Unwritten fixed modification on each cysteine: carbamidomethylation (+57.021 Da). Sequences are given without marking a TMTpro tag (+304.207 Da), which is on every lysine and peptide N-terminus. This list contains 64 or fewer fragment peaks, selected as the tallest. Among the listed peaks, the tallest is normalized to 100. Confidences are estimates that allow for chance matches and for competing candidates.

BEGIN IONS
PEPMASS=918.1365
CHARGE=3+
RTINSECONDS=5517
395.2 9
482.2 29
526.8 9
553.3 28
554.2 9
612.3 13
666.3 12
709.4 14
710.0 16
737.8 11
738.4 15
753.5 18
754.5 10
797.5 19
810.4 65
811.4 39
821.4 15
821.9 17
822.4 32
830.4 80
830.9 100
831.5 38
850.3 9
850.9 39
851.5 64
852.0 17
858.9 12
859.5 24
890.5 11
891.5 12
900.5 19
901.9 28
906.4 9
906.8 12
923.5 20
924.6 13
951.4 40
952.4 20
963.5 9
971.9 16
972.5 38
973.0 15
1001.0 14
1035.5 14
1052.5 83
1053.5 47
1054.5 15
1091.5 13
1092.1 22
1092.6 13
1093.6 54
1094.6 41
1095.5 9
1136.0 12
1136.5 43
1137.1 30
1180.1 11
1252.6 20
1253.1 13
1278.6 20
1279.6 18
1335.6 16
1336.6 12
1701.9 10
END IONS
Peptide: M(+15.99)CPIETPEGPNIGLIGSLASYGR
How sure: 0.99
Runners-up: none close
Chemical formula: C113[13C]7H195N29[15N]2O38S2; Theoretical neutral mass: 2751.3896 Da; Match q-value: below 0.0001; Species: Streptomyces formicae; Order not fixed by the main ion series: M1-C2, P3-I4, P7-E8, P10-I12, Y21-R23
Fragment assignments: y3 at 395.2 | y4 at 482.2 | b6^2+ at 526.8 | y5 at 553.3 | y5 isotope at 554.2 | b2 at 612.3 | y6 at 666.3 | b3 or y14^2+ at 709.4 | y15^2+ at 737.8 | y7 at 753.5 | y7 isotope at 754.5 | y8 at 810.4 | y8 isotope at 811.4 | b12-H2O^2+ at 821.4 | b4 at 822.4 | b12^2+ at 830.9 | y17^2+ at 851.5 | b13^2+ at 858.9 | y18^2+ at 901.9 | y9-NH3 or b14-H2O^2+ at 906.4 | y9 at 923.5 | y9 isotope at 924.6 | b5 at 951.4 | b5 isotope at 952.4 | b15^2+ at 972.5 | b16^2+ at 1001.0 | b6 at 1052.5 | b6 isotope at 1053.5 | y11 at 1093.6 | y11 isotope at 1094.6 | b19^2+ at 1136.5 | b20^2+ at 1180.1 | b8 at 1278.6 | b8 isotope at 1279.6 | b9 at 1335.6 | b9 isotope at 1336.6

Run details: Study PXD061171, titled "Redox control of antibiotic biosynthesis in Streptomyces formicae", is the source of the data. Biological source: Streptomyces formicae. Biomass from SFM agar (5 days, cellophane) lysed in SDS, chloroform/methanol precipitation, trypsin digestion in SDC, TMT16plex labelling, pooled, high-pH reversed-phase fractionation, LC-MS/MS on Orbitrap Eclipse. The sample: material: whole-cell biomass; medium: SFM agar; time: 5 days growth. Peptides were generated by digestion with trypsin. Spectra were acquired by CID fragmentation; the instrument was Orbitrap Eclipse. Expect fragment mass errors of up to 0.5 m/z.